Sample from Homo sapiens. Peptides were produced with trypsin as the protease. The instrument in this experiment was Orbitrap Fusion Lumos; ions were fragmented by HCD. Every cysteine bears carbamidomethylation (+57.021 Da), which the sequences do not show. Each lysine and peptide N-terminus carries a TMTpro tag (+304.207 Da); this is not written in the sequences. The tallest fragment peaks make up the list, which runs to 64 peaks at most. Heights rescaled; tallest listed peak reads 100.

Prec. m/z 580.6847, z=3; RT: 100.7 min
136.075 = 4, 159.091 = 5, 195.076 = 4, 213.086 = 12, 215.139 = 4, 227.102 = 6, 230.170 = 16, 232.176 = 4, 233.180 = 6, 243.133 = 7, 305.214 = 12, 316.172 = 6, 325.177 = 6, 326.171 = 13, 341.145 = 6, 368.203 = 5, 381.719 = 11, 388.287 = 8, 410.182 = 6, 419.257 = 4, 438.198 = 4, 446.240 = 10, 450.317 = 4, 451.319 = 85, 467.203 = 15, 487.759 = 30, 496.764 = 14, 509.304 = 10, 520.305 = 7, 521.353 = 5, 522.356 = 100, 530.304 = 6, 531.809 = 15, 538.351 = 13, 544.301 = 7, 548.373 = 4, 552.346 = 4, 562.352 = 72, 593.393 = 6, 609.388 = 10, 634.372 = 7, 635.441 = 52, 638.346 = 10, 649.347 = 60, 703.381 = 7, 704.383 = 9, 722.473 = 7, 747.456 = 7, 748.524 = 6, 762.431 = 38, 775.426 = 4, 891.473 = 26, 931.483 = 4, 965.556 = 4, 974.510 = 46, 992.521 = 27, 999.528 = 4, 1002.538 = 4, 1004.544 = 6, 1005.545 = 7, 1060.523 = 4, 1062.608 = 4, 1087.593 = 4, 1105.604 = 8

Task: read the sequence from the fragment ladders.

The precursor, m/z 580.6847 with charge state 3+, has neutral mass 1739.032 Da.

We read the y series from the C-terminus, starting from water plus a proton (19.018):
y1 451.319: +432.301 = K(+304.21)
y2 522.356: +71.037 = A
y3 635.441: +113.085 = L/I
y4 748.524: +113.083 = L/I
Last y ion to MH+: 991.52 = a gap of unknown composition

Reading from the N-terminal end, the b series starts at a proton (1.007):
b1 419.257: +418.250 = N with the terminal +304.21
b2 520.305: +101.048 = T
b3 649.347: +129.042 = E
b4 762.431: +113.084 = L/I
b5 891.473: +129.042 = E
b6 992.521: +101.048 = T
b7 1105.604: +113.083 = L/I
From: last b ion; to: whole peptide (MH+ - H2O); difference: 616.42 = a gap of unknown composition

NTELETLLAK, calculated mass 1739.033 Da, is the peptide that was matched. Caveat: nothing in these steps tells L from I.

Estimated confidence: 0.99
Assigned peaks:
215.139	int(TL)
243.133	int(EL)
305.214	intact tag
419.257	b1
451.319	y1
520.305	b2
522.356	y2
635.441	y3
649.347	b3
748.524	y4
762.431	b4
891.473	b5
974.510	b6-H2O
992.521	b6
1087.593	b7-H2O
1105.604	b7